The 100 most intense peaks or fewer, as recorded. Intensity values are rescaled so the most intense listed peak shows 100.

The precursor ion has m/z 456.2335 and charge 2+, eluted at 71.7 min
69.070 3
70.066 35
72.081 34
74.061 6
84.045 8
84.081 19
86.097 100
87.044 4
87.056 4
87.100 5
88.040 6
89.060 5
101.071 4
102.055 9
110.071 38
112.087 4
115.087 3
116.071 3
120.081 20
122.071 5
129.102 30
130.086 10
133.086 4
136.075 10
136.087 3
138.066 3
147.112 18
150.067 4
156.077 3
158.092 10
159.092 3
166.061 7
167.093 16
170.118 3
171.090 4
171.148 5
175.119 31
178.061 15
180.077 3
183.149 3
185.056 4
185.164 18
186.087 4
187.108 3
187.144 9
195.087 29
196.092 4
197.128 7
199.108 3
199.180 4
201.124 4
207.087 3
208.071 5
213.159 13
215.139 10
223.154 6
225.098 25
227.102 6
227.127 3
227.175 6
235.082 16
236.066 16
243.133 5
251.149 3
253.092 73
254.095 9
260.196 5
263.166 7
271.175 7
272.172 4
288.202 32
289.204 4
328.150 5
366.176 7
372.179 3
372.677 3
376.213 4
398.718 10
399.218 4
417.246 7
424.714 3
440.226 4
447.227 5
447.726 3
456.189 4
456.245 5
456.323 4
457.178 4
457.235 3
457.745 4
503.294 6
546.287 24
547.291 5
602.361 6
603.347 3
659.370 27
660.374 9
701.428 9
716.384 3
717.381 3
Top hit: DHIEEIR
Estimated confidence: confident
Formula: C38H62N12O14; Calculated monoisotopic mass: 910.4508 Da; Intensity explained: 49%; Backbone bonds with an ion: 6 of 6; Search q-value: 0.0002; Protein: Mimecan (OGN, A0A8D0X3E2); Taxon: Sus scrofa; Measured neutral mass: 910.452 Da; Order taken from the database: none
Labelled peaks: 86.097 = imm. L/I | 253.092 = b2+ | 110.071 = imm. H | 288.202 = y2+ | 175.119 = y1+ | 659.370 = y5+ | 225.098 = a2+ | 546.287 = y4+ | 235.082 = b2-H2O+ | 215.139 = internal IE-CO | 158.092 = y1-NH3+ | 398.718 = y6++ | 660.374 = y5+ isotope | 254.095 = b2+ isotope | 102.055 = imm. E | 84.045 = imm. E-H2O | 366.176 = b3+ | 417.246 = y3+ | 271.175 = y2-NH3+ | 88.040 = a1+ | 223.154 = internal HI-CO | 243.133 = internal IE | 447.227 = precursor-H2O++ | 547.291 = y4+ isotope | 87.100 = imm. L/I isotope | 112.087 = imm. R-NH3 | 399.218 = y6++ isotope | 289.204 = y2+ isotope | 251.149 = internal HI | 447.726 = precursor-H2O++ isotope

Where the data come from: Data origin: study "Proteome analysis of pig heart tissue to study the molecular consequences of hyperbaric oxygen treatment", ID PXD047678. The sample was prepared from Sus scrofa domesticus. Sample conditions: material: heart tissue (left ventricle); treatment: control (normobaric ventilation); extract: Triton X-100 insoluble pellet (myofilaments). Digest: trypsin. Fragmentation: HCD; instrument: Q Exactive.